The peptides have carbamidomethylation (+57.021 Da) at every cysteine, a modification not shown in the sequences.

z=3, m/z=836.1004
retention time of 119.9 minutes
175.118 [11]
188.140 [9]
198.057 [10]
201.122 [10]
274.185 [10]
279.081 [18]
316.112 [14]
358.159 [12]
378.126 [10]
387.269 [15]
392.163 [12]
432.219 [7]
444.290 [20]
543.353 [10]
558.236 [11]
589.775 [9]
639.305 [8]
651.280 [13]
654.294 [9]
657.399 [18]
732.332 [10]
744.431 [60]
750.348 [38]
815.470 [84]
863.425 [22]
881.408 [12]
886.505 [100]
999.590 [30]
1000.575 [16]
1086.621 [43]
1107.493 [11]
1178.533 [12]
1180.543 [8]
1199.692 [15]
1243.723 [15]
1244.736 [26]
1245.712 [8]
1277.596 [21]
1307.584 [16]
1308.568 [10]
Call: M(ox)MISTAVIEDAELSLAASNVGLVR
P(correct): 0.85
Competing matches: MM(ox)ISTAVIEDAELSLAASNVGLVR, probability 0.15
PTMs: oxidation on M1
Calculated monoisotopic mass: 2505.2819 Da
Precursor mass error: -1.0 ppm
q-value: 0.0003
Neutral mass: 2505.279 Da
Order not fixed by the main ion series: M1-M2, S4-A6, E9-D10
What each peak is for the leading candidate: 886.505 (y9), 815.470 (y8), 744.431 (y7), 1086.621 (y11), 750.348 (b7), 999.590 (y10), 863.425 (b8), 444.290 (y4), 657.399 (y6), 279.081 (b2), 1307.584 (b12), 387.269 (y3), 1199.692 (y12), 316.112 (internal EDA), 651.280 (b6), 1178.533 (b11), 392.163 (b3), 358.159 (internal IED), 1107.493 (b10), 175.118 (y1), 543.353 (y5), 732.332 (b7-H2O), 201.122 (internal IS), 274.185 (y2)

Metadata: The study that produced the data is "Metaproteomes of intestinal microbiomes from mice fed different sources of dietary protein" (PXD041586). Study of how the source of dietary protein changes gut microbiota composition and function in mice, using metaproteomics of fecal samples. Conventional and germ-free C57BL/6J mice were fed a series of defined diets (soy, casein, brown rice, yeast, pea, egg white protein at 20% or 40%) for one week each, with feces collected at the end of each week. The sample: strain: C57BL/6J; material: feces; treatment: 20% casein protein diet. Protease used: trypsin. These are HCD spectra acquired on Q Exactive HF.